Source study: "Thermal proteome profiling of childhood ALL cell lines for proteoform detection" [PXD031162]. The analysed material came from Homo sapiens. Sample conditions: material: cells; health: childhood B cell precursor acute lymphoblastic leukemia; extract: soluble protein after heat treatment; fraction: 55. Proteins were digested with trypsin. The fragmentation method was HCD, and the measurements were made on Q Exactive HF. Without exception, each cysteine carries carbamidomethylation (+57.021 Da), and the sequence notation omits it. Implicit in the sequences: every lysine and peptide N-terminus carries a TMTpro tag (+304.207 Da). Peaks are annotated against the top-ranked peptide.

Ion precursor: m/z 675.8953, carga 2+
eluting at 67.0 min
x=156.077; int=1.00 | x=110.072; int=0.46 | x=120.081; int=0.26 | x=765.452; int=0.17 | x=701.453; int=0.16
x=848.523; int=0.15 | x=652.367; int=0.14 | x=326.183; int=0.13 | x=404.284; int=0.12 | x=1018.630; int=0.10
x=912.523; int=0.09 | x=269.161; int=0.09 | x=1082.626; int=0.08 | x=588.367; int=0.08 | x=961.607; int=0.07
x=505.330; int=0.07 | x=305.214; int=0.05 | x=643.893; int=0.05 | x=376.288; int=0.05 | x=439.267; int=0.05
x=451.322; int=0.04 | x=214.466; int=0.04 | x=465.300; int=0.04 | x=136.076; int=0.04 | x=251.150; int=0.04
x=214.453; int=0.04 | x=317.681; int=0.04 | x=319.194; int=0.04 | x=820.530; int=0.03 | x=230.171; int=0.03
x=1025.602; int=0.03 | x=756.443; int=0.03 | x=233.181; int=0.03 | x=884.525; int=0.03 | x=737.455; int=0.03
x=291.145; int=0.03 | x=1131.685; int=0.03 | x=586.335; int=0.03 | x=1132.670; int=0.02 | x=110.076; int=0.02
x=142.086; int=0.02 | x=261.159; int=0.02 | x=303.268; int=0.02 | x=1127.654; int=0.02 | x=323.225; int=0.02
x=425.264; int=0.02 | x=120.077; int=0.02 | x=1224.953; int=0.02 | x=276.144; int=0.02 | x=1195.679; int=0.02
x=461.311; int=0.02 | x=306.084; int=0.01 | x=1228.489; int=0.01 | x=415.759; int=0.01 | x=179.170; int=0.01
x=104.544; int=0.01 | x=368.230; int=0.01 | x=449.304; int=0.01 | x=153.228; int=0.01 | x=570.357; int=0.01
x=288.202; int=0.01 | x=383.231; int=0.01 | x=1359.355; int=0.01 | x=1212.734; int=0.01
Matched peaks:
mz,ion
156.077,y1
269.161,y2
326.183,y3
439.267,y4
586.335,y5
404.284,b1
505.330,b2
652.367,b3
765.452,b4
912.523,b5
1025.602,b6
1082.626,b7
251.150,y2-H2O
588.367,b3-CH4SO
701.453,b4-CH4SO
848.523,b5-CH4SO
961.607,b6-CH4SO
1018.630,b7-CH4SO
376.288,a1
737.455,a4
884.525,a5
643.893,precursor-CH4SO^2
261.159,internal LF
110.072,Imm-H
120.081,Imm-F
305.214,tag ion
Match: VTM(ox)LFLGLH
Est. probability: 99%
Formula: C57[13C]7H104N12[15N]2O15S
Mass error: +4.3 ppm
Backbone bonds with an ion: 8 of 8
Source protein: Aspartate--tRNA ligase, cytoplasmic (DARS1, P14868)
Position in protein: 476-484